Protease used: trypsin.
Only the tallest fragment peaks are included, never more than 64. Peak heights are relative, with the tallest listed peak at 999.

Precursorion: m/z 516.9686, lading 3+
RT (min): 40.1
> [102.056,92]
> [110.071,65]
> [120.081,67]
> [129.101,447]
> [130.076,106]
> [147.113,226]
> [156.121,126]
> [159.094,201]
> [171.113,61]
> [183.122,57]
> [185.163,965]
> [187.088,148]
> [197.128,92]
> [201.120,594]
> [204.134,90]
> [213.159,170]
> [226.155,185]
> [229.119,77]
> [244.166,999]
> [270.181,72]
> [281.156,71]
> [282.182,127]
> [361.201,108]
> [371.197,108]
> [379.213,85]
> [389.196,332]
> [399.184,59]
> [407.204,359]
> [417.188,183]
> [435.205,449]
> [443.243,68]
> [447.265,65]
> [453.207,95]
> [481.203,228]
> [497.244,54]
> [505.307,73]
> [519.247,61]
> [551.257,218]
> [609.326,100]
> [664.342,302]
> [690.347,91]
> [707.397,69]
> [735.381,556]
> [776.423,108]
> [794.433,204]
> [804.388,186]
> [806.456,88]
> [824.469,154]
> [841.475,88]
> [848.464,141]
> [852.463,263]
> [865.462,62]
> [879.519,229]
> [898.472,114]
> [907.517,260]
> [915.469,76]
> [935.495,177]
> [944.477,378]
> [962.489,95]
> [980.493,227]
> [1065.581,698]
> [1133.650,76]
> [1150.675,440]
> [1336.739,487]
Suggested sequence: VIGEPGRPWISLPK
Est. probability: 0.80
Interpreted peaks: y1+ = 147.113; y2+ = 244.166; y10+ = 1150.675; y12+ = 1336.739; b2+ = 213.159; b3+ = 270.181; b8+ = 806.456; y1-H2O+ = 129.101; y2-H2O+ = 226.155; y10-NH3+ = 1133.650; a2+ = 185.163; int. PGRPWI = 707.397; imm E = 102.056; imm W = 159.094